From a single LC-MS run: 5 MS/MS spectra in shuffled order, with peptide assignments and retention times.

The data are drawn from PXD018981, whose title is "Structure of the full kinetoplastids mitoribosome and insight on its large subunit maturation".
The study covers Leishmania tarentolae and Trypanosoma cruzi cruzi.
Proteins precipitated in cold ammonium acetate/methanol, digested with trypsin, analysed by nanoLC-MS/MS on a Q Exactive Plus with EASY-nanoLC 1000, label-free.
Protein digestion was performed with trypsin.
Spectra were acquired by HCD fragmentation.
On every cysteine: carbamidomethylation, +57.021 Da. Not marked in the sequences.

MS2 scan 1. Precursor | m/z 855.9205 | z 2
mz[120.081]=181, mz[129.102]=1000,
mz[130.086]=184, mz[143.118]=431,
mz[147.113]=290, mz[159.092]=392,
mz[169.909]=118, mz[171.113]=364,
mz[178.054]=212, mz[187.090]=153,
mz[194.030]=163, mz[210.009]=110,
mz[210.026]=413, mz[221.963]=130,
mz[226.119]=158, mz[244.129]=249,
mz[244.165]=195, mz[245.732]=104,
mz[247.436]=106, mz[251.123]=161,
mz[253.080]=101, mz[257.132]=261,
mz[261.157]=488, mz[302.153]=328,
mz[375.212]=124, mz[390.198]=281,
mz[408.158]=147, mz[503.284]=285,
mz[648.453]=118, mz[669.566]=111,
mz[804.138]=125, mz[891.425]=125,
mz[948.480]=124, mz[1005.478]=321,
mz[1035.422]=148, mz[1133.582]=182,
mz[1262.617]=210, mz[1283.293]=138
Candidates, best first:
1. GIMFEKGQWMLENK | 99%
Fragment matches: 147.113 is y1+, 261.157 is y2+, 390.198 is y3+, 503.284 is y4+, 1005.478 is y8+, 1133.582 is y9+, 1262.617 is y10+, 171.113 is b2+, 302.153 is b3+, 891.425 is b8+, 129.102 is y1-H2O+, 130.086 is y1-NH3+, 244.129 is y2-NH3+, 143.118 is a2+, 408.158 is internal MFE, 120.081 is imm. F, 159.092 is imm. W
Eluted at 112.1 min

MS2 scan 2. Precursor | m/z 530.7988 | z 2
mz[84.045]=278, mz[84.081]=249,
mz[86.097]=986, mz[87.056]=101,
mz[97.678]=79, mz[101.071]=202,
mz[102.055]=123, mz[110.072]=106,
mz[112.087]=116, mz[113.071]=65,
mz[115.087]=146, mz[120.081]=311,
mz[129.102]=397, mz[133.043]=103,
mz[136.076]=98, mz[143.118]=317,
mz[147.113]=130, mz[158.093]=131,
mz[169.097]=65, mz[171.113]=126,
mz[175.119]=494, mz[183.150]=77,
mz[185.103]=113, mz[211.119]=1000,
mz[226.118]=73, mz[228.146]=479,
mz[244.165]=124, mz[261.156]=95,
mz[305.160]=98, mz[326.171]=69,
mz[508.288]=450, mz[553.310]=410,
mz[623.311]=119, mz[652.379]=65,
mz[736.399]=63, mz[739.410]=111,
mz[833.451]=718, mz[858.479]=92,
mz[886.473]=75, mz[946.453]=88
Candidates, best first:
1. ARPLDVSFR | 99%
Fragment matches: 175.119 is y1+, 508.288 is y4+, 623.311 is y5+, 736.399 is y6+, 833.451 is y7+, 228.146 is b2+, 553.310 is b5+, 652.379 is b6+, 739.410 is b7+, 886.473 is b8+, 158.093 is y1-NH3+, 305.160 is y2-NH3+, 211.119 is b2-NH3+, 858.479 is a8+, 326.171 is internal PLD, 86.097 is imm. L/I, 112.087 is imm. R-NH3, 120.081 is imm. F
Eluted at 66.7 min

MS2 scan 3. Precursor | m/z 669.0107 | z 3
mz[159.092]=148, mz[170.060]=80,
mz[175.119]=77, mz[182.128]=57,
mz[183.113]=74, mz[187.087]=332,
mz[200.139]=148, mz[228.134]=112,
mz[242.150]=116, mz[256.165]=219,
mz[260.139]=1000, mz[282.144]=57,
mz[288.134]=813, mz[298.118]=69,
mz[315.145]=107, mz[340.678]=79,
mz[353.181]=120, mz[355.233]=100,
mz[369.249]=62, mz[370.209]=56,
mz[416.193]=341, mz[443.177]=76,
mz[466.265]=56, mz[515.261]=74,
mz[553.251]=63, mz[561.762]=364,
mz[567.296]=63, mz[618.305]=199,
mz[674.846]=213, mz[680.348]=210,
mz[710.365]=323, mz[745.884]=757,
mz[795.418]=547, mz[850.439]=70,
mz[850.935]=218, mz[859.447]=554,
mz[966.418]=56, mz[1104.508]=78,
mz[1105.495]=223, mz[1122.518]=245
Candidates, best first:
1. TWQVAALLPTEDERYGR | 99%
Fragment matches: 175.119 is y1+, 680.348 is y5+, 340.678 is y5++, 1122.518 is y9+, 561.762 is y9++, 618.305 is y10++, 674.846 is y11++, 710.365 is y12++, 745.884 is y13++, 795.418 is y14++, 859.447 is y15++, 288.134 is b2+, 416.193 is b3+, 515.261 is b4+, 1104.508 is y9-H2O+, 1105.495 is y9-NH3+, 553.251 is y9-NH3++, 850.439 is y15-H2O++, 850.935 is y15-NH3++, 260.139 is a2+, 200.139 is internal QV-CO, 228.134 is internal QV, 242.150 is internal VAA, 256.165 is internal AAL, 315.145 is internal WQ, 355.233 is internal VAAL, 369.249 is internal AALL, 370.209 is internal QVAA, 443.177 is internal PTED, 159.092 is imm. W
Eluted at 123.4 min

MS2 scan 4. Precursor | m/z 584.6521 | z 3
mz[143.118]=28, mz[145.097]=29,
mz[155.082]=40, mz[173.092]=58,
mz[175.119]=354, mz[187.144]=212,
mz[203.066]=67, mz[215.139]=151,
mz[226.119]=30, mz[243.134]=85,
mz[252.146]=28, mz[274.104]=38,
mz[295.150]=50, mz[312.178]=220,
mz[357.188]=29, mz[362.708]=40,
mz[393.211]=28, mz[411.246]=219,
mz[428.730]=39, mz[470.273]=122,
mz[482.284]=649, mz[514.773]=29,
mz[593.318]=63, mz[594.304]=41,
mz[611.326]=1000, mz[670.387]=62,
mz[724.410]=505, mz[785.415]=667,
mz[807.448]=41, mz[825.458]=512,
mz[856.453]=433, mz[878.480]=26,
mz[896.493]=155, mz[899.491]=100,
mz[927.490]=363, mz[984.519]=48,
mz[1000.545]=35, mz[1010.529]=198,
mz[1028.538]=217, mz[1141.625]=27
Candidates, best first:
1. ARELLSDAATLEAVHR | 98%
Fragment matches: 175.119 is y1+, 312.178 is y2+, 411.246 is y3+, 482.284 is y4+, 611.326 is y5+, 724.410 is y6+, 362.708 is y6++, 825.458 is y7+, 896.493 is y8+, 357.188 is b3+, 470.273 is b4+, 670.387 is b6+, 785.415 is b7+, 393.211 is b7++, 856.453 is b8+, 428.730 is b8++, 927.490 is b9+, 1028.538 is b10+, 514.773 is b10++, 1141.625 is b11+, 295.150 is y2-NH3+, 593.318 is y5-H2O+, 594.304 is y5-NH3+, 807.448 is y7-H2O+, 878.480 is y8-H2O+, 1010.529 is b10-H2O+, 899.491 is a9+, 1000.545 is a10+, 145.097 is internal AT-CO, 155.082 is internal AT-H2O, 173.092 is internal AT, 187.144 is internal TL-CO, 203.066 is internal SD, 215.139 is internal TL, 243.134 is internal EL, 274.104 is internal SDA
Eluted at 87.1 min

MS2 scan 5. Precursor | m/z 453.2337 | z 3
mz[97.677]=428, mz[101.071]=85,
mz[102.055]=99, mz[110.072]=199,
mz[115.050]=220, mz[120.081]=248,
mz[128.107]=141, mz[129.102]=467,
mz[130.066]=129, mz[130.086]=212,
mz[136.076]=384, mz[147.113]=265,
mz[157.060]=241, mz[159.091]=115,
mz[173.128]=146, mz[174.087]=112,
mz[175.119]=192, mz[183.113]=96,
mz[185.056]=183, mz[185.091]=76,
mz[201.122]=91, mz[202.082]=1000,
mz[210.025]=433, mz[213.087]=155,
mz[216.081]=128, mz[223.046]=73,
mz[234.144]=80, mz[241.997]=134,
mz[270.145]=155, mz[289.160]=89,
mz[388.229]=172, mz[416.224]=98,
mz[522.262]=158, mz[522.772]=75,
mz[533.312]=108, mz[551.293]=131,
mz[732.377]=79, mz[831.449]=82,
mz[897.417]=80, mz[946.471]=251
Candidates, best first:
1. SNLPDVNRWEK | 99%
Fragment matches: 147.113 is y1+, 732.377 is y5+, 831.449 is y6+, 416.224 is y6++, 946.471 is y7+, 522.262 is y8++, 202.082 is b2+, 129.102 is y1-H2O+, 130.086 is y1-NH3+, 130.066 is y2-NH3++, 185.056 is b2-NH3+, 174.087 is a2+, 102.055 is imm. E, 159.091 is imm. W
Eluted at 74.3 min